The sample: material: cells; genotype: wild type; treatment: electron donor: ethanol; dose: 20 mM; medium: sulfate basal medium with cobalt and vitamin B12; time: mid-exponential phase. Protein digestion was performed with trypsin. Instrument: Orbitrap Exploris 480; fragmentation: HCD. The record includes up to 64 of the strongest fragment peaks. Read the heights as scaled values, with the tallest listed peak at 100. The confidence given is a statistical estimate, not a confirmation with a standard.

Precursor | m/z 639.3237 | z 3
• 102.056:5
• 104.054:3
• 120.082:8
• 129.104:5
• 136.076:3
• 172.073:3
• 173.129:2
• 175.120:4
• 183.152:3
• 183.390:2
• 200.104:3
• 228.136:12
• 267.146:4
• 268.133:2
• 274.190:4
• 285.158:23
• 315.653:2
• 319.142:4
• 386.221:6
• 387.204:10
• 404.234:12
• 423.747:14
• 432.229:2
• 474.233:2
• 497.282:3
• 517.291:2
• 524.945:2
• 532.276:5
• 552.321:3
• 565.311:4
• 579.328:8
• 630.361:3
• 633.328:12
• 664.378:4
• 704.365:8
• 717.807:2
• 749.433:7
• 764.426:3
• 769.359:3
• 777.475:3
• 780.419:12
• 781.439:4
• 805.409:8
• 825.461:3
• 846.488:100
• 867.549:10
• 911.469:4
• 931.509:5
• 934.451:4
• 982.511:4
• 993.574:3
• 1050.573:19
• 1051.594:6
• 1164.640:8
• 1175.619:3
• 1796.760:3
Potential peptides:
  SLTHIVEMAETATEEVR - almost certain
PTMs: none
Formula: C80H134N22O30S
Theoretical neutral mass: 1914.9357 Da
Error: +7.1 ppm
Matched intensity: 19%
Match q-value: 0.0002
Source protein: Methyl-accepting chemotaxis protein (C3Y92_13215, A0A4P6HLR0)
Measured neutral mass: 1914.949 Da
Identified fragments: 102.056 (E immonium), 104.054 (M immonium), 173.129 (a2), 175.120 (y1), 274.190 (y2), 532.276 (y4), 552.321 (b5), 633.328 (y5), 704.365 (y6), 780.419 (b7), 805.409 (y7), 911.469 (b8), 934.451 (y8), 982.511 (b9)
Probably mixed in: INGFPGITGVFR (2+, m/z 639.36): 228.136 (b2), 285.158 (b3), 432.229 (b4), 579.328 (y5), 749.433 (y7), 846.488 (y8)